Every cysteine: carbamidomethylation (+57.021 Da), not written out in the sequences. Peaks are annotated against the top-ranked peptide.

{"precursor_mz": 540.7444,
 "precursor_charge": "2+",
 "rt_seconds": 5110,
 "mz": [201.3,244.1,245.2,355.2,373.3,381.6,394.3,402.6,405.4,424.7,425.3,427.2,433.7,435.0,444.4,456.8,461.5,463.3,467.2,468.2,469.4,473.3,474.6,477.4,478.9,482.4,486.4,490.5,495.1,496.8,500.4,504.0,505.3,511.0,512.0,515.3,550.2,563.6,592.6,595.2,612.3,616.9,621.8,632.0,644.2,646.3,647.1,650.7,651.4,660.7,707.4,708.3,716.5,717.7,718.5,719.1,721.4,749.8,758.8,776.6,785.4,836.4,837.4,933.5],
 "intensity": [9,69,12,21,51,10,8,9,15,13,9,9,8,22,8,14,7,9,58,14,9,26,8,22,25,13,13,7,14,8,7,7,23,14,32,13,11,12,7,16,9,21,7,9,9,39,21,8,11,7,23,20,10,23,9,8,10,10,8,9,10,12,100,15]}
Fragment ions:
* 373.3 = y3
* 486.4 = y4
* 646.3 = y5
* 405.4 = y6 2+
* 433.7 = y7 2+
* 595.2 = b4
* 837.4 = b6
* 355.2 = y3-H2O
* 244.1 = y2 or a2
Sequence: (+27.99)-WGYCLEPK
Match probability: 0.90
Runners-up: none in contention
Mods: formylation on the N-terminus
Chemical formula: C50H69N11O14S
Calculated monoisotopic mass: 1079.4746 Da
Matched intensity: 31%
Backbone bonds with an ion: 6 of 7
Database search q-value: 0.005
Protein: Coagulation factor XII (F12, P00748)
Species: Homo sapiens
Precursor neutral mass: 1079.474 Da
Residues the ladder does not order: P7-K8

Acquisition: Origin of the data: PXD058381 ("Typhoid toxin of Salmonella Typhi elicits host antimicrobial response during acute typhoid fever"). In terms of species, the sample is from Homo sapiens. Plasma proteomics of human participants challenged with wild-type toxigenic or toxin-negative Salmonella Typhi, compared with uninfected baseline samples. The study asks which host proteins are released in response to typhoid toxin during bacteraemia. Peptides were produced with trypsin as the protease. For these measurements the instrument was LTQ Orbitrap Elite and fragmentation was done by CID. Low-resolution MS/MS; allow 0.5 m/z on fragment masses.